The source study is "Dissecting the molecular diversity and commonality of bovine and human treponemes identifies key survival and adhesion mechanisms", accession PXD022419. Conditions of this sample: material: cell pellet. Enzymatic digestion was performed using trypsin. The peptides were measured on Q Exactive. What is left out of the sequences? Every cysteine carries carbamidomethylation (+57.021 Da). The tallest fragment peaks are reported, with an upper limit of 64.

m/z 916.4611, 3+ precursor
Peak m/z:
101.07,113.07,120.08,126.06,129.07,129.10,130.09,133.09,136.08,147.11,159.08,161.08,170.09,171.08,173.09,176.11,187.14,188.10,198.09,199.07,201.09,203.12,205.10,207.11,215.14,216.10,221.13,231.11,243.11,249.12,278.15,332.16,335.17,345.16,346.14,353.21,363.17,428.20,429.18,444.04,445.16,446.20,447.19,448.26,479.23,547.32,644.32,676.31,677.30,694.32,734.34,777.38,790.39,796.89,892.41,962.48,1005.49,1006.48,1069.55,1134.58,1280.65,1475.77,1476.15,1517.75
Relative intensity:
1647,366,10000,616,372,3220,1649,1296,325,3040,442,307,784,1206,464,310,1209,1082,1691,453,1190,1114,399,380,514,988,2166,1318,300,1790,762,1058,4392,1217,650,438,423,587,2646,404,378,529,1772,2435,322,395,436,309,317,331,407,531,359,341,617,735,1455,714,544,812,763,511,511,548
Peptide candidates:
  QSFTFTIGTEQNLFKLDDDVIGMK | 90%
Modified residues: none
Calculated monoisotopic mass: 2746.3524 Da
Intensity explained: 69%
Bond coverage: 11 of 23
From protein: Trigger factor (tig, A0AAE6M8H5)
Residues: 199-222
Observed mass: 2746.361 Da
Order not fixed by the main ion series: Q1-S2, T4-L13, F14-K15
Interpreted peaks: 101.07 (a1), 120.08 (immonium F), 129.10 (y1-H2O), 130.09 (y1-NH3), 147.11 (y1), 159.08 (internal-GT), 187.14 (internal-TI-CO), 188.10 (a2), 198.09 (b2-H2O), 199.07 (b2-NH3), 215.14 (internal-TI), 216.10 (b2), 221.13 (internal-FT-CO), 231.11 (internal-FT-H2O), 243.11 (internal-QN), 249.12 (internal-FT), 278.15 (y2), 335.17 (y3), 345.16 (b3-H2O), 346.14 (b3-NH3), 363.17 (b3), 446.20 (b4-H2O), 447.19 (b4-NH3), 448.26 (y4), 547.32 (y5), 694.32 (b6-H2O), 777.38 (y7), 892.41 (y8), 1005.49 (y9), 1280.65 (y11)